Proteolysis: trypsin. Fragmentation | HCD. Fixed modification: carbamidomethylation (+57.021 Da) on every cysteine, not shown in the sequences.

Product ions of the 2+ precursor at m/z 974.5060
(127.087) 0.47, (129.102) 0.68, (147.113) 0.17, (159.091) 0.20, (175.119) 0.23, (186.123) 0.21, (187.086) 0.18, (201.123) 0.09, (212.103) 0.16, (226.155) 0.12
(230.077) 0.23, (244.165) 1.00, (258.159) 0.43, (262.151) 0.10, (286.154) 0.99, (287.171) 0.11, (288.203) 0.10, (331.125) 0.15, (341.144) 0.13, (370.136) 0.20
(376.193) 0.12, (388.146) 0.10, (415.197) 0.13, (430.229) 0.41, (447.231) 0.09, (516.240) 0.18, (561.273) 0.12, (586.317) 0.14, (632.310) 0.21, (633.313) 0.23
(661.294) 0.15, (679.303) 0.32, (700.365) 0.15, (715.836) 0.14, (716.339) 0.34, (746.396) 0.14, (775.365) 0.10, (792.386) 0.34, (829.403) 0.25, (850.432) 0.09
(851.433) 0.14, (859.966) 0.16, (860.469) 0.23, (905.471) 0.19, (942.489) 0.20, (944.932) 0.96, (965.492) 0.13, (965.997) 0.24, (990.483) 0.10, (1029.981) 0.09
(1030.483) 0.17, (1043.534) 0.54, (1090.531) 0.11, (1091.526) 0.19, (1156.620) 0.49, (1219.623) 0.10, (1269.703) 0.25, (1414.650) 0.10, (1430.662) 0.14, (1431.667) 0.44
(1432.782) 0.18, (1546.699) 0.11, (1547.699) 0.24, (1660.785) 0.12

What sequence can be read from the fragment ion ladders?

With a charge of 2+, the precursor at m/z 974.5060 amounts to 1946.997 Da as a neutral molecule.

From a start of water plus a proton (19.018), the y ions read from the C-terminal end:
y1 147.113: +128.095 = K
y2 244.165: +97.052 = P
y? 430.229: +186.064 = tentatively W, or A + D, or E + G, order unknown
y? 586.317: +156.088 = tentatively R, or G + V, order unknown
y? 700.365: +114.048 = N
y? 829.403: +129.038 = E
y? 942.489: +113.086 = L/I
y? 1043.534: +101.045 = T
y? 1156.620: +113.086 = L/I
y? 1269.703: +113.083 = L/I
Final y -> MH+: 678.30 = a gap of unknown composition

The b-ion series, read from the N-terminus, with a start of 1.007 (one proton):
b2 230.077: +229.070 = tentatively D + N, order unknown
b3 331.125: +101.048 = T
b4 388.146: +57.021 = G
b5 516.240: +128.094 = K
b6 679.303: +163.063 = Y
b7 792.386: +113.083 = L/I
b8 905.471: +113.085 = L/I

Putting the steps together: [229.070]TGKYLLTLEN[156.088][186.064]PK. This is not a full sequence. Mass does not tell L from I, so L stands for either.

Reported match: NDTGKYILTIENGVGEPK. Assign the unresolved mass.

ND accounts for the 229.070 gap (calc. 229.070).
GV accounts for the 156.088 gap (calc. 156.090).
GE accounts for the 186.064 gap (calc. 186.064).
Whole peptide: calculated 1946.995 Da, measured 1946.997.

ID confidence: 99%
Explained peaks: y1-H2O = 129.102 | y1 = 147.113 | internal GK = 186.123 | y2-H2O = 226.155 | b2 = 230.077 | y2 = 244.165 | internal TGK = 287.171 | b3 = 331.125 | b4-H2O = 370.136 | b4 = 388.146 | y4 = 430.229 | b5 = 516.240 | y6 = 586.317 | b6-H2O = 661.294 | b6 = 679.303 | y7 = 700.365 | b7-NH3 = 775.365 | b7 = 792.386 | y8 = 829.403 | y16^2+ = 859.966 | y16^2+ 13C = 860.469 | b8 = 905.471 | y9 = 942.489 | prec-H2O^2+ = 965.492 | prec-NH3^2+ = 965.997 | y10 = 1043.534 | y11 = 1156.620 | y12 = 1269.703